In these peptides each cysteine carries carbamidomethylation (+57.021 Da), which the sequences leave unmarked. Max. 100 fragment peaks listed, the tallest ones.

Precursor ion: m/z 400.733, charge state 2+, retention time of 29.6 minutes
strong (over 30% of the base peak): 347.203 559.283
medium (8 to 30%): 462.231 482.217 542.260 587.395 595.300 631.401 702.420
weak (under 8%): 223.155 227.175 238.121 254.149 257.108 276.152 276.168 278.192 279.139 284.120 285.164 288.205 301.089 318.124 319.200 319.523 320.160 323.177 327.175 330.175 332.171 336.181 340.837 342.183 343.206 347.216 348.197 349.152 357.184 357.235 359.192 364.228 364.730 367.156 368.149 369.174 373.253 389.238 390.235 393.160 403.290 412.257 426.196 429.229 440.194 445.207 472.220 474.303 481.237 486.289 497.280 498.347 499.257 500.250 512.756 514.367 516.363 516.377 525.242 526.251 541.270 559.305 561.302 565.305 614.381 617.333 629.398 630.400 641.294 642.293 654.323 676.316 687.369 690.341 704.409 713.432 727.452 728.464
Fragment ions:
254.149	b5-H2O++
276.168	y2+
330.175	y3-NH3+
347.203	y3+
445.207	y4-NH3+
462.231	y4+
541.270	y5-H2O+
542.260	y5-NH3+
559.283	y5+
687.369	y6+
Peptide candidates:
  IKPDATR [0.98]
Monoisotopic mass: 799.4552 Da | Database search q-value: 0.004 | Source protein: Nucleoside diphosphate kinase (ndk, B8GW43) | Location: 9-15 | Organism: Caulobacter vibrioides | Observed mass: 799.451 Da

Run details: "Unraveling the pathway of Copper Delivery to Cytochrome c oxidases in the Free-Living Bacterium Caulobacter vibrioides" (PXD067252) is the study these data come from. The biological material was derived from Caulobacter vibrioides NA1000. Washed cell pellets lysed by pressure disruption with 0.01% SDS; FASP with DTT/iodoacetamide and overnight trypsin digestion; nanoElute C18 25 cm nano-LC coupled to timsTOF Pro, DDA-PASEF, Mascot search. Sample details: strain: NA1000; material: whole cells. Protease for the digest: trypsin. Instrument of acquisition: timsTOF Pro.